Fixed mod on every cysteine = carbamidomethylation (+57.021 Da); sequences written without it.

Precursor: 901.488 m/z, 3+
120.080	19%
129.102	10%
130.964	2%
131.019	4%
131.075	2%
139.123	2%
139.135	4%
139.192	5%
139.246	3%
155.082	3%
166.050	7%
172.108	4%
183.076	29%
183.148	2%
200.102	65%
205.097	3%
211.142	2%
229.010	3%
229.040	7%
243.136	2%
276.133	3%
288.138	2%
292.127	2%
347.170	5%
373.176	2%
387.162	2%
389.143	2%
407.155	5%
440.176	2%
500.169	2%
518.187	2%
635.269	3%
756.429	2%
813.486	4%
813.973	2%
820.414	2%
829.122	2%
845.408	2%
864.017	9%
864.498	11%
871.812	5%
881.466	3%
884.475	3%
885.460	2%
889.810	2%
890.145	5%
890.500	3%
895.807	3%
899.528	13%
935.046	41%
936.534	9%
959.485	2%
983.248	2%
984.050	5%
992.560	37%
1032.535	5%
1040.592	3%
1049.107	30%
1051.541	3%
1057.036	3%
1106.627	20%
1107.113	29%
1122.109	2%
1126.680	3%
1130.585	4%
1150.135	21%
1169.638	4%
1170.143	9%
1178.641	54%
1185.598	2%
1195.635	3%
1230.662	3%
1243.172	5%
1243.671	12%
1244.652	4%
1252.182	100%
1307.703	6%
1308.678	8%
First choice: AQFGSDLDAATQQLLSRGVRLTELL
Confidence: very likely, 90%
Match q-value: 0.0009 | Protein: ATP synthase F(1) complex subunit alpha, mitochondrial (ATP5F1A, P25705) | Location: 447-471 | Residues the ladder does not order: A1-Q2, S5-D6, Q12-L25
Matched peaks: 120.08 immonium F | 172.11 a_2 | 183.08 b_2-17 | 200.10 b_2 | 205.10 internal FG | 276.13 internal QF | 292.13 internal FGS | 347.17 b_3 | 387.16 b_4-17 | 407.16 internal FGSD | 813.49 y_14^2+ | 864.02 y_15^2+ | 895.81 precursor-17^3+ | 899.53 y_16^2+ | 935.05 y_17^2+ | 984.05 y_18-17^2+ | 992.56 y_18^2+ | 1040.59 y_19-17^2+ | 1049.11 y_19^2+ | 1150.14 y_21^2+ | 1169.64 y_22-18^2+ | 1170.14 y_22-18^2+ 13C | 1178.64 y_22^2+ | 1243.17 y_23-18^2+ | 1243.67 y_23-17^2+ | 1252.18 y_23^2+ | 1307.70 y_24-17^2+

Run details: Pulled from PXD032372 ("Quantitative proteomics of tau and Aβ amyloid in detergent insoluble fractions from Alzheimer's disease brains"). The material is from Homo sapiens. Conditions of this sample: material: frontal cortex; clinical group: Alzheimer's disease. enzyme=Lys-N. Note that the data were acquired on Orbitrap Eclipse with HCD fragmentation.